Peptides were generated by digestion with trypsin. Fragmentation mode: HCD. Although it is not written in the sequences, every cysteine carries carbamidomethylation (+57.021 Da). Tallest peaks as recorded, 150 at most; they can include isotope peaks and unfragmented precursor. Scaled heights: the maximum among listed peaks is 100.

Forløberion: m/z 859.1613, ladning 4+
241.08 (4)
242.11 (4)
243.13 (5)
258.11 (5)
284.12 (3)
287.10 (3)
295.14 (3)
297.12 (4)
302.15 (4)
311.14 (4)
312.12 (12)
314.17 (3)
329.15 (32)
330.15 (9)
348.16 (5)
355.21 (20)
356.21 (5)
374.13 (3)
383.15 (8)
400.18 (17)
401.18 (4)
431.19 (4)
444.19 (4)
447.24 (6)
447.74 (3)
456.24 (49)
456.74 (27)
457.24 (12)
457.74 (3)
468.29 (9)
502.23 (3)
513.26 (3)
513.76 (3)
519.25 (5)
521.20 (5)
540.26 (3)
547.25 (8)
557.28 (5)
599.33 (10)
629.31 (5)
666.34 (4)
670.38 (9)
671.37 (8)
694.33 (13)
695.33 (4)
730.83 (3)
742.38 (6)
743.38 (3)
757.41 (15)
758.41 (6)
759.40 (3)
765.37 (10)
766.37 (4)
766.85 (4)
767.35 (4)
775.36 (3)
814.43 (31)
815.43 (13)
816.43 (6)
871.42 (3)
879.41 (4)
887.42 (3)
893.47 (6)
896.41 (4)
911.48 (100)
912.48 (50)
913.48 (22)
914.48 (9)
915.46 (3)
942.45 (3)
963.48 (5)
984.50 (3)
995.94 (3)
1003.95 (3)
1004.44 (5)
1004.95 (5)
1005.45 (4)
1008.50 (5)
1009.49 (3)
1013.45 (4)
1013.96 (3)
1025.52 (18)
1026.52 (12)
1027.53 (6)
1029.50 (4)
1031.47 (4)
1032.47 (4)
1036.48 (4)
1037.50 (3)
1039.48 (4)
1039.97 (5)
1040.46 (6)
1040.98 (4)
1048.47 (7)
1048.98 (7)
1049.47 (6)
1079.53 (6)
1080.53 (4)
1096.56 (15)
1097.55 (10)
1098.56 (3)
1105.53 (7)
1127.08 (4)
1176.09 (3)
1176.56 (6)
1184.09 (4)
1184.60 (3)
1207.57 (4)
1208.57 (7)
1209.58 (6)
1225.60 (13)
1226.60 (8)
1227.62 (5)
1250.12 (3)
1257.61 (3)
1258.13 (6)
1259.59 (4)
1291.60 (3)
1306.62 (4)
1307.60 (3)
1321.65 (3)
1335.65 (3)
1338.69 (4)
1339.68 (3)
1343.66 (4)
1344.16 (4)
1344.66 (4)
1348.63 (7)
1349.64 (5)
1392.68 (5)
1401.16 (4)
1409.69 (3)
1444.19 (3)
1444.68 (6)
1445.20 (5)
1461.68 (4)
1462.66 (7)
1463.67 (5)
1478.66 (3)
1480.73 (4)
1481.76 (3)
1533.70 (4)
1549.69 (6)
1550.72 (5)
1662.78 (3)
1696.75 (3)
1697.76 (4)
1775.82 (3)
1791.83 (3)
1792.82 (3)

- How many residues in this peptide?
  A total of 33 residues.

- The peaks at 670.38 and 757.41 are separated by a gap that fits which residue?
  Observed 87.03, residue mass 87.03, matched to serine (S).

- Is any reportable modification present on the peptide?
  Modifications to report: none.

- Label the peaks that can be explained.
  [(355.21, "y3"), (468.29, "y4"), (599.33, "y5"), (670.38, "y6"), (757.41, "y7"), (814.43, "y8"), (911.48, "y9"), (456.24, "y9^2"), (1025.52, "y10"), (513.26, "y10^2"), (1096.56, "y11"), (1225.60, "y12"), (1338.69, "y13"), (1184.09, "y23^2"), (1343.66, "y26^2"), (1444.19, "y28^2"), (329.15, "b3"), (400.18, "b4"), (547.25, "b5"), (1048.47, "b20^2"), (893.47, "y9-H2O"), (447.24, "y9-H2O^2"), (1008.50, "y10-NH3"), (1079.53, "y11-NH3"), (540.26, "y11-NH3^2"), (1208.57, "y12-NH3"), (1321.65, "y13-NH3"), (1306.62, "y25-NH3^2"), (311.14, "b3-H2O"), (312.12, "b3-NH3"), (383.15, "b4-NH3"), (1003.95, "b19-H2O^2"), (1039.97, "b20-NH3^2"), (519.25, "a5"), (242.11, "internal PGS"), (243.13, "internal IE"), (258.11, "internal QE"), (287.10, "internal NGD"), (314.17, "internal AIE"), (330.15, "internal EAF-H2O"), (348.16, "internal EAF"), (374.13, "internal SNGD"), (444.19, "internal PGSAM"), (557.28, "internal PGSAML"), (356.21, "y3 isotope"), (401.18, "b4 isotope"), (447.74, "y9-H2O^2 isotope"), (456.74, "y9^2 isotope"), (457.24, "y9^2 2nd isotope"), (457.74, "y9^2 3rd isotope"), (513.76, "y10^2 isotope"), (758.41, "y7 isotope"), (815.43, "y8 isotope"), (816.43, "y8 2nd isotope"), (912.48, "y9 isotope"), (913.48, "y9 2nd isotope"), (914.48, "y9 3rd isotope"), (1026.52, "y10 isotope"), (1027.53, "y10 2nd isotope"), (1048.98, "b20^2 isotope"), (1080.53, "y11-NH3 isotope"), (1097.55, "y11 isotope"), (1098.56, "y11 2nd isotope"), (1184.60, "y23^2 isotope"), (1209.58, "y12-NH3 isotope"), (1226.60, "y12 isotope"), (1344.16, "y26^2 isotope"), (1344.66, "y26^2 2nd isotope")]

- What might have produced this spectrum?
  AQEAFSNGDFDTALTHFTAAIEANPGSAMLHAK [99%]

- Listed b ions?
  b3, b4, b5 and b20.

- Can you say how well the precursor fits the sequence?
  Theoretical m/z = 859.1584, thus error = +3.4 ppm.

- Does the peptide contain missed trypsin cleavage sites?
  No.

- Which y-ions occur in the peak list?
  y3, y4, y5, y6, y7, y8, y9, y10, y11, y12, y13, y23, y26 and y28.